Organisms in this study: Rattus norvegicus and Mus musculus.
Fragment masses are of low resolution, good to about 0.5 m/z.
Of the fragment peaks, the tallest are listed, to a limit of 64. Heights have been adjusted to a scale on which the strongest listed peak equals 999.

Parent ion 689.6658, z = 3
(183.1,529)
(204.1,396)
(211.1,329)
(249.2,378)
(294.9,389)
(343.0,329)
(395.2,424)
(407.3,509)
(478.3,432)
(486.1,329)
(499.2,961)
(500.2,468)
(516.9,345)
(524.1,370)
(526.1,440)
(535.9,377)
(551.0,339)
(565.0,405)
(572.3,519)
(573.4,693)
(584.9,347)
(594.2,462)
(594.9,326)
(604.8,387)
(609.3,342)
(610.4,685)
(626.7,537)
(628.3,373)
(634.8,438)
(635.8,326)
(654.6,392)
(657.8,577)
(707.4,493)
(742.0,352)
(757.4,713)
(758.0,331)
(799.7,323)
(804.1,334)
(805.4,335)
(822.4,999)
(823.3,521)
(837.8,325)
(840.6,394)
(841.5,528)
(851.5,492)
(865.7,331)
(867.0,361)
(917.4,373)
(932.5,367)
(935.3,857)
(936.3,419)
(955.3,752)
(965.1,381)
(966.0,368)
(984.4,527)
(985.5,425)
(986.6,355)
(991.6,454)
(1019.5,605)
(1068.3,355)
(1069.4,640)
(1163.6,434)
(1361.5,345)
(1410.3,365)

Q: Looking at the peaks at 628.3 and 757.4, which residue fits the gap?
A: That is a gap of 129.1, so it matches glutamate (E) (residue mass 129.0).

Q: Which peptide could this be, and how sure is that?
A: EHQQALDILDM(ox)EEPINR
Match probability: 99%

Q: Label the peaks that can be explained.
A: 395.2 = b3, 499.2 = y4, 594.2 = b5, 628.3 = y5, 757.4 = y6, 822.4 = b7, 823.3 = b7+i, 1019.5 = y8, 1163.6 = b10

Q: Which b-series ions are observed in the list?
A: b3, b5, b7 and b10.

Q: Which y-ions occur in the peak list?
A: y4, y5, y6 and y8.

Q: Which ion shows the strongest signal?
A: m/z 822.4 = b7; the first 7 residues (EHQQALD), charge 1+.